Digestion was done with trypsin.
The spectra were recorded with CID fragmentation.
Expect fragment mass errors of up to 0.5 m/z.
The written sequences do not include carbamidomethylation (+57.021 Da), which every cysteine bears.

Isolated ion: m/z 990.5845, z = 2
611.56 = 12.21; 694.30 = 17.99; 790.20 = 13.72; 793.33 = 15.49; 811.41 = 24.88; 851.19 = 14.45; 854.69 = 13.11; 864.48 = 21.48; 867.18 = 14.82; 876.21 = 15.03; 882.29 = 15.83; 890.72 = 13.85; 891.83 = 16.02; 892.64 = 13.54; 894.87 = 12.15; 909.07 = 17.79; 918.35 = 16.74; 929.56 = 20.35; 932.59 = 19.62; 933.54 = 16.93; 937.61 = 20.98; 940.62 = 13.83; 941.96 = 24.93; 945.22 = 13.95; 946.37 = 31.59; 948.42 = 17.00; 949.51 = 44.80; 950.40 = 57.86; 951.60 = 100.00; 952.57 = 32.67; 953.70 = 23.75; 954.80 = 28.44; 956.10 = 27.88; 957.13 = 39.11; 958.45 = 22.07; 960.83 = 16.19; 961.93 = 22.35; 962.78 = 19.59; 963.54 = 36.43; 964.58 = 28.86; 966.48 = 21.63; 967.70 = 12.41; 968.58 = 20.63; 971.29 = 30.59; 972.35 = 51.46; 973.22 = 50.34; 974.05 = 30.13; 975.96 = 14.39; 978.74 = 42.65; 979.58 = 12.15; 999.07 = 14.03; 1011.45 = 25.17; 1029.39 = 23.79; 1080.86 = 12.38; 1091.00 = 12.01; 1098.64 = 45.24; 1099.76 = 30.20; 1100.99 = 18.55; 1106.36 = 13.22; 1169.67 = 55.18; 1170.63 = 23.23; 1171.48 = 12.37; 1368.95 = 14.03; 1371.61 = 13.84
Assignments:
- 951.60: y9
- 1098.64: y10
- 1169.67: y11
- 811.41: b8
- 694.30: b7-H2O
- 864.48: b9-H2O
- 1011.45: b10-H2O
- 952.57: y9 M+1
- 1099.76: y10 M+1
- 1170.63: y11 M+1
Best hit: QNVAVVTVAFPATPLLLAR (90%)
Elemental formula: C92H154N24O24
Calculated monoisotopic mass: 1979.1568 Da
Precursor mass error: -1.2 ppm
Matched intensity: 24%
Observed mass: 1979.154 Da
Order not fixed by the main ion series: Q1-V8, P11-R19